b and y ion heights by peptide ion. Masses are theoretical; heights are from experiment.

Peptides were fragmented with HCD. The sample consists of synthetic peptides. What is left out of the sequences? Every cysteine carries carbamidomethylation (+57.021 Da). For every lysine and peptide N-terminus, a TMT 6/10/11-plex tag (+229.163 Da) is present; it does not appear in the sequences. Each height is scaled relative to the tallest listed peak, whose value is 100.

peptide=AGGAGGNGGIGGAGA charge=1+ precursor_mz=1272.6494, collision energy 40
147.08	9	y2
301.21	77	b1
358.23	59	b2
415.25	100	b3
486.29	58	b4
543.31	61	b5
600.33	34	b6
714.37	57	b7
771.39	61	b8
828.42	93	b9
941.50	13	b10
998.52	14	b11

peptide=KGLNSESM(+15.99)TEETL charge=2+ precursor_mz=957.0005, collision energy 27
132.10	3	y1
233.15	10	y2
544.33	12	b6^2+
587.43	9	b1
587.85	6	b7^2+
592.28	3	y5
644.45	3	b2
661.36	13	b8^2+
711.89	19	b9^2+
757.53	6	b3
776.41	53	b10^2+
826.35	3	y7
840.93	100	b11^2+
871.58	5	b4
891.45	67	b12^2+
1087.65	10	b6
1174.68	5	b7
1422.77	2	b9

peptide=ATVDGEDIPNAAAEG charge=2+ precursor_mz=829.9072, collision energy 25
616.35	4	b4
629.29	26	y7
917.44	30	b7
1030.53	100	b8
1312.66	4	b11

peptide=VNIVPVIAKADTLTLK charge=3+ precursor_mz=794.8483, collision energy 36
329.24	41	b1
376.28	33	y1
443.28	36	b2
489.36	14	y2
556.37	63	b3
590.41	23	y3
655.43	92	b4
674.43	12	y8^2+
696.97	23	b9^2+
703.49	10	y4
709.95	19	y9^2+
732.49	15	b10^2+
752.49	2	b5
766.49	13	y10^2+
790.00	57	b11^2+
804.54	43	y5
816.03	2	y11^2+
840.53	9	b12^2+
851.56	10	b6
864.56	100	y12^2+
897.07	9	b13^2+
914.09	26	y13^2+
919.57	16	y6
947.59	9	b14^2+
964.64	6	b7
970.63	6	y14^2+
990.60	19	y7
1004.13	5	b15^2+
1027.65	22	y15^2+
1035.68	4	b8
1347.86	4	y8
1418.90	6	y9
1531.98	2	y10
1728.10	11	y12

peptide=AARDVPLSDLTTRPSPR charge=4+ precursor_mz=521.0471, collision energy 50
175.12	41	y1
228.63	3	y4^2+
264.68	23	b3^2+
272.17	21	y2
301.21	27	b1
306.68	2	y5^2+
322.19	100	b4^2+
357.21	4	y6^2+
359.20	14	y3
371.72	34	b5^2+
372.24	24	b2
407.73	3	y7^2+
420.25	15	b6^2+
456.26	67	y4
464.27	23	y8^2+
476.79	10	b7^2+
520.31	8	b8^2+
521.79	2	y9^2+
528.35	3	b3
565.30	6	y10^2+
577.82	56	b9^2+
612.36	1	y5
621.84	5	y11^2+
634.36	3	b10^2+
643.37	9	b4
670.37	7	y12^2+
713.41	1	y6
735.41	1	b12^2+
742.44	3	b5
814.45	2	y7
839.49	2	b6
927.54	3	y8
952.58	1	b7
1154.64	5	b9

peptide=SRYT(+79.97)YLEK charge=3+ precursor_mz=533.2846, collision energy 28
237.16	14	b2^2+
309.70	3	y3^2+
318.69	15	b3^2+
376.28	50	y1
391.24	3	y4^2+
409.19	55	b4^2+
490.73	9	b5^2+
505.32	100	y2
547.27	42	b6^2+
611.79	29	b7^2+
618.40	51	y3
636.37	6	b3
781.47	69	y4

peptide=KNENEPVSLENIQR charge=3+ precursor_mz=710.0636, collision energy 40
175.12	72	y1
294.22	11	b1^2+
303.18	14	y2
351.24	20	b2^2+
415.76	55	b3^2+
416.26	34	y3
472.78	79	b4^2+
528.30	7	y9^2+
530.30	48	y4
537.30	99	b5^2+
585.83	70	b6^2+
587.43	11	b1
635.36	39	b7^2+
659.35	23	y5
678.88	41	b8^2+
701.47	7	b2
735.42	11	b9^2+
772.43	22	y6
799.94	18	b10^2+
830.51	9	b3
856.96	10	b11^2+
859.46	78	y7
944.56	20	b4
958.53	27	y8
977.54	14	b13^2+
1055.58	100	y9
1073.60	20	b5
1170.65	2	b6
1184.63	12	y10
1269.72	3	b7
1298.67	11	y11
1356.75	1	b8
1427.71	3	y12
1541.76	6	y13

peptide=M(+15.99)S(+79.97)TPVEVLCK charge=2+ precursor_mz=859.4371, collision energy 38
376.28	77	y1
377.21	33	b1
439.25	22	y5^2+
536.31	100	y2
537.31	19	y7^2+
544.20	4	b2
649.39	81	y3
748.46	54	y4
877.50	36	y5
976.57	7	y6
1073.62	93	y7
1174.67	22	y8